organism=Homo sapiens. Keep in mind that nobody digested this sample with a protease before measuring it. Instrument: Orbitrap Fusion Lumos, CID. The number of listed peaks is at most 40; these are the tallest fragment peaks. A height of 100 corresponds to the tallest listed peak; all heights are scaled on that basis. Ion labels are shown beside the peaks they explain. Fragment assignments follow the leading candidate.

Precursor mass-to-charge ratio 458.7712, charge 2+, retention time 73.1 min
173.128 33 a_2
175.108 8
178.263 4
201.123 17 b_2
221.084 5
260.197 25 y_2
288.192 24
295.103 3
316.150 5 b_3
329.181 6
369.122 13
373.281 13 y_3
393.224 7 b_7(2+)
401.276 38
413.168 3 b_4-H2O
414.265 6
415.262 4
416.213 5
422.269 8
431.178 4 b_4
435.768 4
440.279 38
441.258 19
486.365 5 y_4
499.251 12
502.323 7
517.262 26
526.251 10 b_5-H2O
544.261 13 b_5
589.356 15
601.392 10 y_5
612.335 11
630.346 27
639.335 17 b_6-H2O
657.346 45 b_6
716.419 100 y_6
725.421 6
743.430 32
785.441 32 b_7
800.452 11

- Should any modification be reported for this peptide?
  None to report.

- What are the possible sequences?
  SLDDIIKL (high)
Likely interfering peptide: SLQSTILGV/2 at m/z 459.27, with y_2 175.108, y_3 288.192, b_3 329.181, y_4 401.276, b_4 416.213, y_5 502.323, b_5 517.262, y_6 589.356, b_6 630.346, b_7 743.430, b_8 800.452